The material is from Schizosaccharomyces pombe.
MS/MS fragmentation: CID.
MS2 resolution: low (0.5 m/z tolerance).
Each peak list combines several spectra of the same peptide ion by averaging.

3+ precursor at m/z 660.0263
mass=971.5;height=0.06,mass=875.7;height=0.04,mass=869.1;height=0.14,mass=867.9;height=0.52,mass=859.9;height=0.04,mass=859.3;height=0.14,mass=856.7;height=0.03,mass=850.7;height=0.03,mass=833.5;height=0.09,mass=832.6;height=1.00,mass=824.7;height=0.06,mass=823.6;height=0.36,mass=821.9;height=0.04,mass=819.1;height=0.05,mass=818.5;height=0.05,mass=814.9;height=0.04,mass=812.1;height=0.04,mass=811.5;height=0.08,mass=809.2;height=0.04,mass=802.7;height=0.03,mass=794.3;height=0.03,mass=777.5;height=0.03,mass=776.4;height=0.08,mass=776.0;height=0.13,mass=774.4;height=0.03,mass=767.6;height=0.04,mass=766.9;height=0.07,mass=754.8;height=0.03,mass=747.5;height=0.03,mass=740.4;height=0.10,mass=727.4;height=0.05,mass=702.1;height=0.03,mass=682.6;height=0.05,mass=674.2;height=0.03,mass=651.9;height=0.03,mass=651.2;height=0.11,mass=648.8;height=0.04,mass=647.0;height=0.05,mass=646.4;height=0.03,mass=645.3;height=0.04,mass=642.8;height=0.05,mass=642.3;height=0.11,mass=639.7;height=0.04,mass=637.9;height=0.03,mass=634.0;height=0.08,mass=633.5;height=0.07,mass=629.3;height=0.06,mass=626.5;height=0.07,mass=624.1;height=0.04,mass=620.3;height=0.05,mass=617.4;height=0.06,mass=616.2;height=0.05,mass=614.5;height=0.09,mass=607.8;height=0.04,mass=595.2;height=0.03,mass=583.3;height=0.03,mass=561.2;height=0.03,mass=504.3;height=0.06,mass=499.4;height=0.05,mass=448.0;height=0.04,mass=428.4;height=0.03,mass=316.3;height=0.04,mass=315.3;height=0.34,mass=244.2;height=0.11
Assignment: AHQPSIIFIDEIDALAPK (99%)
Modified residues: none | Elemental formula: C91H144N22O27 | Calculated monoisotopic mass: 1977.0571 Da | Cleavages seen: 8 of 17 | Protein's organism: Schizosaccharomyces pombe
Annotation: y2 = 244.2; y3 = 315.3; y4 = 428.4; y5 = 499.4; y6 = 614.5; y7 = 727.4; y9 = 971.5; b7 = 747.5; b13++ = 740.4; b14++ = 776.0; b15++ = 832.6; b16++ = 867.9; b15-H2O++ = 823.6